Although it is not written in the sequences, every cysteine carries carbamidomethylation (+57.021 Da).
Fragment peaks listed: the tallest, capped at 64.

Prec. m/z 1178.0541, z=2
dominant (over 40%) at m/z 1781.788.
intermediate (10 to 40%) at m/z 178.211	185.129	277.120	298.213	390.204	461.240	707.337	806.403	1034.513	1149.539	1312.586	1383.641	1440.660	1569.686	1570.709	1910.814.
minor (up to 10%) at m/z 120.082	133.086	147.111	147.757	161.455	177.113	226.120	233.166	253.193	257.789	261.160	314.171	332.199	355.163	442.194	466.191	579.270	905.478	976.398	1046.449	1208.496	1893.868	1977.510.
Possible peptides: {"IAIFEPDEGAYDEVVQLCMR": "very strong, 99%"}
Molecular formula: C103H159N25O34S2; Bonds covered: 15 of 19; Protein's organism: Trichoplusia ni; Precursor neutral mass: 2354.094 Da; Residues the ladder does not order: I1-A2, P6-D7, C18-R20
Assigned peaks: y3 at 466.191; y4 at 579.270; y5 at 707.337; y6 at 806.403; y7 at 905.478; y8 at 1034.513; y9 at 1149.539; y10 at 1312.586; y11 at 1383.641; y12 at 1440.660; y13 at 1569.686; y15 at 1781.788; y16 at 1910.814; b2 at 185.129; b3 at 298.213; IF-CO internal at 233.166; IF internal at 261.160; FE internal at 277.120; AIF internal at 332.199; IFE internal at 390.204; AIFE internal at 461.240; immonium F at 120.082

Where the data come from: The study covers Spodoptera frugiperda and Trichoplusia ni. Digestion protease: trypsin. These are deconvoluted peaks, so an ion of higher charge, the precursor included, can appear at its 1+ m/z.